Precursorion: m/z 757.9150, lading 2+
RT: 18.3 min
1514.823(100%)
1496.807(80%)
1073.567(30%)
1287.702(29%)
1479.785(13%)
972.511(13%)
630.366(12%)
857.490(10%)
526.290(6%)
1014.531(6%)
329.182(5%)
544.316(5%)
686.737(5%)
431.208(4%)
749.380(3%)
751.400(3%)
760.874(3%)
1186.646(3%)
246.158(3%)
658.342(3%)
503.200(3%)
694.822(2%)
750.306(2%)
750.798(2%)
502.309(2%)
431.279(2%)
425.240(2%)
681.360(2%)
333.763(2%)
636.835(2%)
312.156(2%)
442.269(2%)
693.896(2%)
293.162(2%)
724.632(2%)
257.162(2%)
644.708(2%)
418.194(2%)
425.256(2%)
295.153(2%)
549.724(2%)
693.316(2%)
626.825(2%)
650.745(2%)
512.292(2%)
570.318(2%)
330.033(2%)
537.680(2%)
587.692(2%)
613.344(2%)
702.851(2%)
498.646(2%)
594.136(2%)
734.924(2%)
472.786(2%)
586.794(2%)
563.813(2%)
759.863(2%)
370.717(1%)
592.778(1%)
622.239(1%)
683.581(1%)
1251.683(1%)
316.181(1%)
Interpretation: QVTLTDVQQAK(cam)AR
P(correct): 90%
Modifications: carbamidomethylation on K11
Formula: C63H111N21O22
Theoretical neutral mass: 1513.8213 Da
Precursor error: -3.8 ppm
Share of listed intensity explained: 56%
Cleavages seen: 10 of 12
Protein match: Type I secretion outer membrane protein RsaFa (rsaFa, A0A0H3C731)
Species: Caulobacter vibrioides
Observed mass: 1513.815 Da
Order not fixed by the main ion series: V7-Q8, A12-R13
Marked peaks:
246.158 → y2
312.156 → b3-17
329.182 → b3
425.240 → b4-17
431.279 → y3
442.269 → b4
502.309 → y4
526.290 → b5-17
613.344 → y5-17
626.825 → b11-17^2+
630.366 → y5
658.342 → b6
693.896 → y12^2+
857.490 → y7
972.511 → y8
1073.567 → y9
1186.646 → y10
1251.683 → b11-18
1287.702 → y11
1514.823 → precursor

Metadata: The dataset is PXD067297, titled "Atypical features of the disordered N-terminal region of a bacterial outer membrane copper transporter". Species sampled: Caulobacter vibrioides NA1000. The proteins underwent trypsin digestion. Instrument used: timsTOF Pro.